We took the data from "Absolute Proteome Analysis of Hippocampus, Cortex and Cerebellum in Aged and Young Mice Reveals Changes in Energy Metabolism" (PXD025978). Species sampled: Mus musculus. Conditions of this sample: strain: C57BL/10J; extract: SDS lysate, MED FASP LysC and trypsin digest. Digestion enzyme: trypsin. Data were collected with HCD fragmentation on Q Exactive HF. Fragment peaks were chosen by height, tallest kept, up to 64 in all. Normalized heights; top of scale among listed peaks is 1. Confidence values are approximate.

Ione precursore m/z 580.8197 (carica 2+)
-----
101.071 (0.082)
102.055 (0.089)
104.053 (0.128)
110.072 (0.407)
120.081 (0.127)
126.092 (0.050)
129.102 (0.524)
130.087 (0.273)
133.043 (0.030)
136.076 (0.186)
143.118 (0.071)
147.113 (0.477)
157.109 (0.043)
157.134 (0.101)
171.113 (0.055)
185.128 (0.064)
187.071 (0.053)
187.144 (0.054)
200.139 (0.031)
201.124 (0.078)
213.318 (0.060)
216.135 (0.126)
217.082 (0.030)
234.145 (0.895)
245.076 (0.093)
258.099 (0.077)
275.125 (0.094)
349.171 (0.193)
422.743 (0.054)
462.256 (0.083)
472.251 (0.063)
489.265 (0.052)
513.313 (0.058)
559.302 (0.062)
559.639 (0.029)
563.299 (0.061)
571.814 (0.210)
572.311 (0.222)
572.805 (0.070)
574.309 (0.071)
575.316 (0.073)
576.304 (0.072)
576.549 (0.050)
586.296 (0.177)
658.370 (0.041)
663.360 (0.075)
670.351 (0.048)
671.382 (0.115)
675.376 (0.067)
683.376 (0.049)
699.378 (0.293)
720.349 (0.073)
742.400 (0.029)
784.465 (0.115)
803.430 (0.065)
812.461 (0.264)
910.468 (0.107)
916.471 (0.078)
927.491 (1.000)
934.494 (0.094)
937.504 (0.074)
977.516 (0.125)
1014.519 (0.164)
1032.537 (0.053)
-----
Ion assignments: 147.113: y1 +K, 234.145: y2 +S, 349.171: y3 +D, 462.256: y4 +L, 472.251: b4, 586.296: b5 +N, 699.378: b6 +L, 812.461: b7 +L, 927.491: b8 +D, 1014.519: b9 +S, 129.102: y1-H2O, 130.087: y1-NH3, 216.135: y2-H2O, 910.468: b8-NH3, 671.382: a6, 784.465: a7, 571.814: precursor-H2O++, 102.055: imm E, 572.311: precursor-H2O++ isotope
Best match: RSVENLLDSK [very strong]
Formula: C48H85N15O18 | Monoisotopic mass: 1159.6197 Da | Mass error: +4.4 ppm | Matched intensity: 61% | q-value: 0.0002 | Protein match: Ubiquitin carboxyl-terminal hydrolase 8 (Usp8, Q80U87) | Taxon: Mus musculus | Residues whose order the peaks leave open: R1-E4